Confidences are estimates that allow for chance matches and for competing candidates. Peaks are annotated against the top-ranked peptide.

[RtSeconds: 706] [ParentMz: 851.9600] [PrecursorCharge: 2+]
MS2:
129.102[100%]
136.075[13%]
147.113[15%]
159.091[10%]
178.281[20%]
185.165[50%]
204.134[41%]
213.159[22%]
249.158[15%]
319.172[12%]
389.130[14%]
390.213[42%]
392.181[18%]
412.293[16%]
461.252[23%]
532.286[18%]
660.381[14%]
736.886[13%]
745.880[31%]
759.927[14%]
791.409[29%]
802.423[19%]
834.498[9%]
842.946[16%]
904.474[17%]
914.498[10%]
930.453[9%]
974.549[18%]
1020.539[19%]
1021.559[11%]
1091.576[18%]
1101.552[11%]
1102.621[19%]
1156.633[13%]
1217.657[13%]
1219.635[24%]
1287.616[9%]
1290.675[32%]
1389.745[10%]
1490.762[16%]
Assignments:
  147.113 y1
  204.134 y2
  390.213 y3
  461.252 y4
  532.286 y5
  660.381 y6
  974.549 y9
  1102.621 y10
  1217.657 y11
  1490.762 y14
  745.880 y14++
  802.423 y15++
  213.159 b2
  930.453 b9
  129.102 y1-H2O
  736.886 y14-H2O++
  185.165 a2
  842.946 precursor-H2O++
  389.130 int. SGED
  159.091 immonium W
Top candidate: VLSGEDKSNIKAAWGK (99%)
Mods: none
Molecular formula: C75H123N21O24
Calculated mass: 1701.9050 Da
Explained intensity: 61%
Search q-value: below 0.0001
Neutral mass: 1701.905 Da

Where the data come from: Organism of origin: Mus musculus. Conditions of this sample: material: chromatoid body from testis; genotype: Smg6 germ-cell conditional knockout (Ngn3-Cre); extract: DDX4 immunoprecipitation (chromatoid body isolation). Cleaved with trypsin. Mass spectrometer: LTQ Orbitrap Elite. Fragmentation method: HCD.